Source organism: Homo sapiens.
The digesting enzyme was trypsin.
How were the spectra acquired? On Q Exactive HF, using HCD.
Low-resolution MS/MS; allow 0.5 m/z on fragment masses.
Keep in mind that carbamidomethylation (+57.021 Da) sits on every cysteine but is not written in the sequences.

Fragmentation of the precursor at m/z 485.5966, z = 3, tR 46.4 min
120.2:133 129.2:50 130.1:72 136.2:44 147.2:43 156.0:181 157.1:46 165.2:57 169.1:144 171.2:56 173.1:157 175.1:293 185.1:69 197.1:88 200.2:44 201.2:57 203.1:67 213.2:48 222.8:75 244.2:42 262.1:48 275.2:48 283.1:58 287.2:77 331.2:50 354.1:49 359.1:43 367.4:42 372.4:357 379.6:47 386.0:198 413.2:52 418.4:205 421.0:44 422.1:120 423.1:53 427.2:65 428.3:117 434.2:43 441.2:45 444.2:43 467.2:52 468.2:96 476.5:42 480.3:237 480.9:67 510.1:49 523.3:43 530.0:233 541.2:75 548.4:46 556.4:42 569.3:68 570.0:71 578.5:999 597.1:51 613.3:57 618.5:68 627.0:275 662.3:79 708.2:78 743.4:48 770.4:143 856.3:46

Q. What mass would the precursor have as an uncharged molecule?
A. M = (m/z − 1.00728) × 3 = 1453.768 Da.

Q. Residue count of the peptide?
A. Residue count: 13.

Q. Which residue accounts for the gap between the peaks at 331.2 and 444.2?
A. The residue matching the gap of 113.0 is leucine or isoleucine (L/I), residue mass 113.1.

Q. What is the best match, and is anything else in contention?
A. MAPPVTDLGELRR
Confidence in the match: very strong
Also possible: none

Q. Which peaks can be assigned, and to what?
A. 175.1 [y1 or a2]; 203.1 [b2]; 331.2 [y2]; 372.4 [y6^2]; 386.0 [y10^3]; 418.4 [y11^3]; 444.2 [y3]; 468.2 [a5]; 480.3 [y8^2]; 530.0 [y9^2]; 578.5 [y10^2]; 627.0 [y11^2]; 662.3 [y12^2]; 743.4 [y6]